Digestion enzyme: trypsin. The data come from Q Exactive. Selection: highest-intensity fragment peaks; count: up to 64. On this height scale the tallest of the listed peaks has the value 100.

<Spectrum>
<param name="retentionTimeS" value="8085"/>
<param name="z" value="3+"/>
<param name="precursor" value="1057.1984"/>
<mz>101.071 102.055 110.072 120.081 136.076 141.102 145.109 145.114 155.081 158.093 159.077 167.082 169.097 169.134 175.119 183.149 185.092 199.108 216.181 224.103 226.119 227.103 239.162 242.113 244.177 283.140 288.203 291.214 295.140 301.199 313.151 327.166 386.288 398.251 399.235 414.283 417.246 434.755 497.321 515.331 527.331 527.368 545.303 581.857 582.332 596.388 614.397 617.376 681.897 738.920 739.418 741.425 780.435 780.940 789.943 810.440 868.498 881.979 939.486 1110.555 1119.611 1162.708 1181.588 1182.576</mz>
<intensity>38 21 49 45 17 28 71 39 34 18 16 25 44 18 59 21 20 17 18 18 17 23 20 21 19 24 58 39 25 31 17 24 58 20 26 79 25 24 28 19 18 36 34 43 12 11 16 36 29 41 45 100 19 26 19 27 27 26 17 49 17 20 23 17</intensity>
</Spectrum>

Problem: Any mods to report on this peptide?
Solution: Yes. Reportable: an iTRAQ 4-plex tag on the N-terminus, an iTRAQ 4-plex tag on K7 and phosphorylation on S20.

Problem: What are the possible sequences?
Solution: [iTRAQ4plex]-VGLLSFK[iTRAQ4plex]EAENTANQAGNES[Phospho]PVQELR (prob. 99%)

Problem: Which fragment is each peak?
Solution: 101.071 is Imm-Q | 102.055 is Imm-E | 120.081 is Imm-F | 145.109 is cleaved tag | 158.093 is y1-NH3 | 175.119 is y1 | 216.181 is a1 | 244.177 is b1 | 288.203 is y2 | 301.199 is b2 | 386.288 is a3 | 399.235 is y3-H2O | 414.283 is b3 | 417.246 is y3 | 527.368 is b4 | 545.303 is y4 | 581.857 is b8++ | 596.388 is b5-H2O | 614.397 is b5 | 617.376 is b9++ | 681.897 is b10++ | 738.920 is b11++ | 739.418 is b11++ 13C | 741.425 is y6 | 780.435 is b12-H2O++ | 780.940 is b12-H2O++ 13C | 810.440 is y7-H3PO4 | 881.979 is b14++ | 939.486 is y8-H3PO4 | 1110.555 is y10-H3PO4 | 1162.708 is b8 | 1181.588 is y11-H3PO4

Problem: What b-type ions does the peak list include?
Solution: b1, b2, b3, b4, b5, b8, b9, b10, b11 and b14.